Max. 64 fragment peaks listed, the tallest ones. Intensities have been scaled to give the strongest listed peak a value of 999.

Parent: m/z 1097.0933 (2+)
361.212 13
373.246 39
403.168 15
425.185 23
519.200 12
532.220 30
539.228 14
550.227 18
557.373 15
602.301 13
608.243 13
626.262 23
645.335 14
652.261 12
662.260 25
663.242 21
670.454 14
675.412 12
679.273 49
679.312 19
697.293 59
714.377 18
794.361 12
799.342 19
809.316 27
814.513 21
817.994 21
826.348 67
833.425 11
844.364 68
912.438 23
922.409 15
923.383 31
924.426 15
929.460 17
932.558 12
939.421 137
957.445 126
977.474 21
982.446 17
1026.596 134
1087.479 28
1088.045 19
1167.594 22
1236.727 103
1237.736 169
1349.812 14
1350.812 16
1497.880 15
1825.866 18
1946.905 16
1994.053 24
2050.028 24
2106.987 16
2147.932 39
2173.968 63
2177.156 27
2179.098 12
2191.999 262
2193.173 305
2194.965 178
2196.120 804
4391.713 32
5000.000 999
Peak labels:
y5: 557.373
y6: 670.454
y8: 814.513
y10: 1026.596
y12: 1236.727
y13: 1349.812
y13 2+: 675.412
b3: 425.185
b4: 539.228
b5: 626.262
b6: 697.293
b7: 844.364
b8: 957.445
b10: 1167.594
b5-H2O: 608.243
b6-H2O: 679.273
b7-H2O: 826.348
b8-H2O: 939.421
p: 2193.173
y13 isotope: 1350.812
Sequence: FNYNSAFLPLPDGSIALVVR
Confidence in the match: confident, 99%
Runners-up: -
Theoretical neutral mass: 2192.1630 Da; Precursor error: +4.1 ppm; Intensity explained: 28%; Bond coverage: 10 of 19; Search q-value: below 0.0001; Order taken from the database: F1-Y3, P9-L10, P11-D12, G13-S14, A16-R20

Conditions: The sample was obtained from Adineta vaga. Sample conditions: material: whole animal soluble protein extract. Digest: trypsin. Mass spectrometer used: timsTOF Pro.